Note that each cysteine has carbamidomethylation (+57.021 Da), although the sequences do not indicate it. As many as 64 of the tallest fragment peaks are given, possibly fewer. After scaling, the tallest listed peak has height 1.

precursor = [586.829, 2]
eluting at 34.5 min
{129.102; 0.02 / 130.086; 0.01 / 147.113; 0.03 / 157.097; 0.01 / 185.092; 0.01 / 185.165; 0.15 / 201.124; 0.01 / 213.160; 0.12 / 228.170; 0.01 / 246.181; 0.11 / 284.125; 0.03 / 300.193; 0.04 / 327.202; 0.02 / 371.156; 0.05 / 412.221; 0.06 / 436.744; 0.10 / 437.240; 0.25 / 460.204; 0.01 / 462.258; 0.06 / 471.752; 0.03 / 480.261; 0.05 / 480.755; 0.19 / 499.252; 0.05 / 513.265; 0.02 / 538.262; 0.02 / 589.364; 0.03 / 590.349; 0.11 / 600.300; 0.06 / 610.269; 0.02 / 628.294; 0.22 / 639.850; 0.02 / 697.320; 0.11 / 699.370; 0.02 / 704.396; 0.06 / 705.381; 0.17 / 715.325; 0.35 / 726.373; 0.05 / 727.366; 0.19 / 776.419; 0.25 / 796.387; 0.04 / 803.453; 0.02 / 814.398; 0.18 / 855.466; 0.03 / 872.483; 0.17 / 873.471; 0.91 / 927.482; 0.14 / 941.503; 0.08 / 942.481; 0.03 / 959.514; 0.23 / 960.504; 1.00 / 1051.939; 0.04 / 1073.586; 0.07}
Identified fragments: y1 +K (147.113) | y2 +V (246.181) | y4 +TN(deam) (462.258) | y5 +K (590.349) | y6 +D (705.381) | y7 +A (776.419) | y8 +P (873.471) | y8^2 (437.240) | y9 +S (960.504) | y9^2 (480.755) | y10 +L (1073.586) | b2 +VL (213.160) | b3 +S (300.193) | b9 (927.482) | y1-H2O (129.102) | y1-NH3 (130.086) | y2-H2O (228.170) | y8-H2O (855.466) | y9-H2O^2 (471.752) | a2 (185.165) | int SP-CO (157.097) | int SP (185.092) | int LS (201.124) | int PAD (284.125) | int SPAD (371.156) | int PADK (412.221) | int DKTN(deam) (460.204) | int PADKT (513.265) | int PADKTN(deam) (628.294)
Peptide: VLSPADKTN(deam)VK (confident)
Elemental formula: C51H89N13O18
Backbone bonds with an ion: 9 of 10
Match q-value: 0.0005
From protein: Hemoglobin subunit alpha (HBA1, P69905)
Residues: 2-12
Residues the ladder does not order: T8-N9

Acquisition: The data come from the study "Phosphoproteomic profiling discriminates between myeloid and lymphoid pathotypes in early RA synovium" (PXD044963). Sample species: Homo sapiens. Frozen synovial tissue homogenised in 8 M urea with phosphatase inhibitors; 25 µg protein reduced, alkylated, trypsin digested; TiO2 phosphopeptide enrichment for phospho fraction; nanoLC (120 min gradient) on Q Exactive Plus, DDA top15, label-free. Peptides were produced with trypsin as the protease.